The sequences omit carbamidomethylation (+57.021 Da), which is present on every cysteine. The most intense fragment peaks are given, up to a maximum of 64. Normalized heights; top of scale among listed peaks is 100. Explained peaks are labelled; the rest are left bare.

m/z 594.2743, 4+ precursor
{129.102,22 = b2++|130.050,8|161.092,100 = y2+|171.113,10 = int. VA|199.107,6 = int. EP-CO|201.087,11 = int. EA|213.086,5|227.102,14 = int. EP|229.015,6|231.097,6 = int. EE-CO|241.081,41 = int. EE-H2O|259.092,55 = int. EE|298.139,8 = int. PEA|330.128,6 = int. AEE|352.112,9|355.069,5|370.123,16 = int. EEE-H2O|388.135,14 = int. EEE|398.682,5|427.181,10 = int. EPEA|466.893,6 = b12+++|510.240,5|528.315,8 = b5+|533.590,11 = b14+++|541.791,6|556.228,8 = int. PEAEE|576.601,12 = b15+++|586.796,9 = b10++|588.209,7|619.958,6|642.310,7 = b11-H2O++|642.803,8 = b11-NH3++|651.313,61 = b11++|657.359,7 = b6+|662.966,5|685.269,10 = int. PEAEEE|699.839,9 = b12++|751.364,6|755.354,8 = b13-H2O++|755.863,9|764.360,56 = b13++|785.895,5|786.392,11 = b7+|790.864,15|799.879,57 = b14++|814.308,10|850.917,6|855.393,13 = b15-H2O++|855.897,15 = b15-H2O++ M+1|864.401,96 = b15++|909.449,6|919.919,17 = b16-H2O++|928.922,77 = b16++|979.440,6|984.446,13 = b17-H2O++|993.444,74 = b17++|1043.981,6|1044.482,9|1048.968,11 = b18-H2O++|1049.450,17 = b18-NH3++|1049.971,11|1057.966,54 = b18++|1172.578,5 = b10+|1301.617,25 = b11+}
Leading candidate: KKEAAEEKEEEPEAEEEEVAA
Estimated confidence: confident
Molecular formula: C98H156N24O44
Calculated monoisotopic mass: 2373.0707 Da
Precursor mass error: -1.1 ppm
Matched intensity: 87%
Precursor neutral mass: 2373.068 Da
Order not shown by the fragments: E3-A5, K8-E10

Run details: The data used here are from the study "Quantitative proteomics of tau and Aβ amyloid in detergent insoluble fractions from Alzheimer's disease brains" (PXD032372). Sampled organism(s): Homo sapiens. Recorded for this sample: material: frontal cortex; clinical group: Alzheimer's disease. Peptides were produced with Lys-N as the protease. The mass spectrometer used was Orbitrap Eclipse, with HCD as the fragmentation method.